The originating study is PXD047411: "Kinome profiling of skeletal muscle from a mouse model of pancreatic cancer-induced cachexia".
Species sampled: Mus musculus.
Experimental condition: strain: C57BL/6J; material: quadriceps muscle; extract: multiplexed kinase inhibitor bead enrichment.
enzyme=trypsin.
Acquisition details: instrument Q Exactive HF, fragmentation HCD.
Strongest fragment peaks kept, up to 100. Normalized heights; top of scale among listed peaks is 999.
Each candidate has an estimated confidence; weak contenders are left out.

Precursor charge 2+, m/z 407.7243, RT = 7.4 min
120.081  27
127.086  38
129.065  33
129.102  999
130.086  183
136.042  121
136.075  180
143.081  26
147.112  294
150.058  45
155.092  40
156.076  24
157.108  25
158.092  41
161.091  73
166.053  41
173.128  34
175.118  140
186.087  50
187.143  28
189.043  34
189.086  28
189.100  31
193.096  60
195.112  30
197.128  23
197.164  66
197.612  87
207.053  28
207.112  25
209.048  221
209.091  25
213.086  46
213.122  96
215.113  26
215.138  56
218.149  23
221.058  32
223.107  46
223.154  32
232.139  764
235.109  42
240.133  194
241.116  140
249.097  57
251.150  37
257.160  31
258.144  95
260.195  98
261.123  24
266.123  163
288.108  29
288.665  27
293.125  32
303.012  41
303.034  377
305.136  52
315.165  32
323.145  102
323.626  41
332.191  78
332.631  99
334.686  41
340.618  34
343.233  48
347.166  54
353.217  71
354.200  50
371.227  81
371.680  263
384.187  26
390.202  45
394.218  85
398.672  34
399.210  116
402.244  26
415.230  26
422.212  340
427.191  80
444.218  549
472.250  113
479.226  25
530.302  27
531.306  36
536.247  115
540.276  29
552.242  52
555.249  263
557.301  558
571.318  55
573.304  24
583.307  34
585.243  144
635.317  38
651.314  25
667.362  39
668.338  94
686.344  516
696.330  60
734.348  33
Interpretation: KELPDGR, almost certain, 99%
Intensity explained: 36%
Bond coverage: 6 of 6
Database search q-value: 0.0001
From protein: Titin (Ttn, A2ASS6)
Species: Mus musculus
Precursor neutral mass: 813.434 Da
Residues whose order the peaks leave open: none
Ions assigned: y1 175.118, y2 232.139, y3 347.166, y4 444.218, y5 557.301, y6 686.344, b2 258.144, b3 371.227, b5 583.307, y1-H2O 157.108, y1-NH3 158.092, y2-NH3 215.113, y4-NH3 427.191, y5-NH3 540.276, y6-H2O 668.338, b2-H2O 240.133, b2-NH3 241.116, b3-H2O 353.217, b3-NH3 354.200, a3 343.233, prec-NH3²⁺ 399.210